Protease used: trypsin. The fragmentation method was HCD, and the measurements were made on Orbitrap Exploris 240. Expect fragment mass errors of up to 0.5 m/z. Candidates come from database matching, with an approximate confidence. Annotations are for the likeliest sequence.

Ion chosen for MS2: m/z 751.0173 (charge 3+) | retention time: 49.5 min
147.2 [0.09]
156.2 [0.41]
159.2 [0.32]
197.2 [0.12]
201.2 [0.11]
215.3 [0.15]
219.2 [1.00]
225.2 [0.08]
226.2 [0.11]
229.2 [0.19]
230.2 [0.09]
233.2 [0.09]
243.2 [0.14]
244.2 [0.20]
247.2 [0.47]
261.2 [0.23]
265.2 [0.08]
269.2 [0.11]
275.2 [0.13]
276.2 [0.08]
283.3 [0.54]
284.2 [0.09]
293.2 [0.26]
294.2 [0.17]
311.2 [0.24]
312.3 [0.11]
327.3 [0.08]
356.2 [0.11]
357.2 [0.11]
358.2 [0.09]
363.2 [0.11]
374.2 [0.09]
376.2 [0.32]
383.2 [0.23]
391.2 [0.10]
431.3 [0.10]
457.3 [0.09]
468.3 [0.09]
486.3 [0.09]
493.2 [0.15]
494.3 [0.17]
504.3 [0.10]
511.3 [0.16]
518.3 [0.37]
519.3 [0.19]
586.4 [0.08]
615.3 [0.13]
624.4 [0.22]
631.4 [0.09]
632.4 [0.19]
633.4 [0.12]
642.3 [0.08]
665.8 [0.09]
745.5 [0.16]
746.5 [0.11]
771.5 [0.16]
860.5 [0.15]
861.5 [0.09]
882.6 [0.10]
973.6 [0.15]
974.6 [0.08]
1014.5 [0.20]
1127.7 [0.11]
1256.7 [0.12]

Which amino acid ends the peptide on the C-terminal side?
Lysine, i.e. K.

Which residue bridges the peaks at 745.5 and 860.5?
Between the peaks lies a gap of 115.0, matching aspartate (D), for which the residue mass is 115.0.

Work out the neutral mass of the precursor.
The expression (m/z − 1.00728) × 3 evaluates to 2250.030 Da.

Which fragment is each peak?
283.3 a2 | 156.2 b2^2 | 518.3 y5 | 159.2 imm W | 293.2 b2-18 | 311.2 b2 | 261.2 y2 | 244.2 y2-17 | 632.4 y6 | 745.5 y7 | 860.5 y8 | 973.6 y9 | 243.2 y2-18 | 615.3 y6-17 | 357.2 y3-17 | 356.2 y3-18 | 431.3 y4 | 374.2 y3 | 861.5 y8 isotope | 147.2 y1 | 974.6 y9 isotope

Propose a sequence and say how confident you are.
YFYEIDNWM(ox)LDLNSGLNK (confidence 98%)

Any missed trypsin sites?
No missed cleavages.

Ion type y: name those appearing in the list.
y1, y2, y3, y4, y5, y6, y7, y8 and y9.